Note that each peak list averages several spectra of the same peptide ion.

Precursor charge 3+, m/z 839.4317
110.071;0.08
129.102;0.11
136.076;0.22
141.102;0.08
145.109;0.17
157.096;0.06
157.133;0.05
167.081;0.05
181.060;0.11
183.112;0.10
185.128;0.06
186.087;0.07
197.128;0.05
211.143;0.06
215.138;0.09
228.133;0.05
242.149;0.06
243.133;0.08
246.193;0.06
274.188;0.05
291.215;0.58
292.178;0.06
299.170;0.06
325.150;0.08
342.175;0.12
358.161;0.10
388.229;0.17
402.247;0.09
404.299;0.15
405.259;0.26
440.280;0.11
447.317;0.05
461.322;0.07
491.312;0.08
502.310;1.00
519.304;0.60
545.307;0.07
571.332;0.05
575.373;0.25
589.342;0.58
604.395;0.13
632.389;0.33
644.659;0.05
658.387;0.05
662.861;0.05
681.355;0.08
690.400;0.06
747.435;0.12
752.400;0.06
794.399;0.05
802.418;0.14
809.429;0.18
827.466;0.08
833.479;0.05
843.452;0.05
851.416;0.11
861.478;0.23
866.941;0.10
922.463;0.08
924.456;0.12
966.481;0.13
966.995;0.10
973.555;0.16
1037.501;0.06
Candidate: (+144.10)-FININNIITC(+57.02)NQNGYSTNK(+144.10)
Confidence in the match: 90%
Formula: C103[13C]6H174N30[15N]2O34S
Explained intensity: 35%
Bonds covered: 6 of 18
Annotated peaks: Imm-Y at 136.076; tag ion at 145.109; y1-NH3 at 274.188; y1 at 291.215; b1 at 292.178; NIN internal at 342.175; y2-NH3 at 388.229; b2 at 405.259; a3 at 491.312; b3 at 519.304; a4 at 604.395; b4 at 632.389; b6-NH3 at 843.452; b7 at 973.555; y8-H2O at 1037.501

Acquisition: organism=Plasmodium falciparum. Ion dissociation was performed by HCD.